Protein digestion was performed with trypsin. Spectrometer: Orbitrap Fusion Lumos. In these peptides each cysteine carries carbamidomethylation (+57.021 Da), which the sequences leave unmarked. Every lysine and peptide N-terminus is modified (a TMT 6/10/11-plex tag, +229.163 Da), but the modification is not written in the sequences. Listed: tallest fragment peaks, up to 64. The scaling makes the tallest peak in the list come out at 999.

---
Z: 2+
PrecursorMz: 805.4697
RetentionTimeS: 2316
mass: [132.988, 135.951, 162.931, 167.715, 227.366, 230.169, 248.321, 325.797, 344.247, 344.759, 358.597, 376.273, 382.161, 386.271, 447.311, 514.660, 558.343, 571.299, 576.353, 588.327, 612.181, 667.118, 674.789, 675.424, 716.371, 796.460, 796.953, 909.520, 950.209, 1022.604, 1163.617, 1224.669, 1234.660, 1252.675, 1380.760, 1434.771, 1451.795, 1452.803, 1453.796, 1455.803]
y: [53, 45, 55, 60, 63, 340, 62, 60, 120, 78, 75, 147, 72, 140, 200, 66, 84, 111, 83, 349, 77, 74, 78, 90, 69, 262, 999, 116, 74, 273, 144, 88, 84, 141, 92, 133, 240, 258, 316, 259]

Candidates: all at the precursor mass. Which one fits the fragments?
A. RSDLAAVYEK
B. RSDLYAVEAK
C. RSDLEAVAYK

B, RSDLYAVEAK. Matches among the b and y ions: 7 for A, 11 for B and 7 for C.

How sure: 0.99
Ion assignments:
- intact tag, 230.169
- y1, 376.273
- b1, 386.271
- y2, 447.311
- y3-H2O, 558.343
- b3-NH3, 571.299
- y3, 576.353
- b3, 588.327
- y4, 675.424
- precursor-H2O^2, 796.460
- precursor-NH3^2, 796.953
- y6, 909.520
- y7, 1022.604
- b8, 1163.617
- y9, 1224.669
- b9, 1234.660